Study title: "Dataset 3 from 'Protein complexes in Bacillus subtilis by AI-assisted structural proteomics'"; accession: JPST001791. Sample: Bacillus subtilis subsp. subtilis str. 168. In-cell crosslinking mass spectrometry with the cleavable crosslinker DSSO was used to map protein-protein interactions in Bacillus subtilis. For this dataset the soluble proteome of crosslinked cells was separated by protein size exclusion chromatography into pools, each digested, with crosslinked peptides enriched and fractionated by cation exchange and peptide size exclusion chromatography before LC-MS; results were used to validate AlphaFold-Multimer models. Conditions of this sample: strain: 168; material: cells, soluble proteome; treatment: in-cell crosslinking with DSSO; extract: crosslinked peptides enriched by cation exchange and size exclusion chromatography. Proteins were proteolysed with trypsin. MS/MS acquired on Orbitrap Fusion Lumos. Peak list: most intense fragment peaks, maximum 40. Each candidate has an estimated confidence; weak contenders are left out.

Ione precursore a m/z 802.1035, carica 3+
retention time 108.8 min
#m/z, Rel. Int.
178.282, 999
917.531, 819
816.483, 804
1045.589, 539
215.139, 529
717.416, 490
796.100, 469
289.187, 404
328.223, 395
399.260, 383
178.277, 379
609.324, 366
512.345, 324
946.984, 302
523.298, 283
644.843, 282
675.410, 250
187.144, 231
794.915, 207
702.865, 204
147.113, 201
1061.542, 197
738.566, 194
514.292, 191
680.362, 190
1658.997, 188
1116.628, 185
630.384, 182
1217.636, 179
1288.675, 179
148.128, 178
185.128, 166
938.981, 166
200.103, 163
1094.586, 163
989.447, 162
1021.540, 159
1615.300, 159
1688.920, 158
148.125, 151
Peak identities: 147.11 (y(1)); 185.13 (int(LA)); 187.14 (a(2)); 200.10 (int(AQ)); 215.14 (b(2)); 289.19 (y(3)); 328.22 (b(3)); 399.26 (b(4)); 512.35 (b(5)); 514.29 (y(10)-H2O²⁺); 523.30 (y(10)²⁺); 630.38 (y(6)); 675.41 (b(6)); 717.42 (y(7)); 796.10 (p-H2O³⁺); 816.48 (y(8)); 917.53 (y(9)); 946.98 (y(18)²⁺); 1045.59 (y(10)); 1116.63 (y(11)); 1217.64 (b(11)); 1288.68 (b(12))
ID: TLLALYENIDAAAQTVSDIIAAK - 99%
PTMs: none; Calculated mass: 2403.2897 Da; Matched intensity: 63%; Bond coverage: 14 of 22; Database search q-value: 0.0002; From protein: Glycolate oxidase subunit GlcD (glcD, P94535); Protein's organism: Bacillus subtilis; Order not shown by the fragments: T1-L2, E7-A11, D18-I20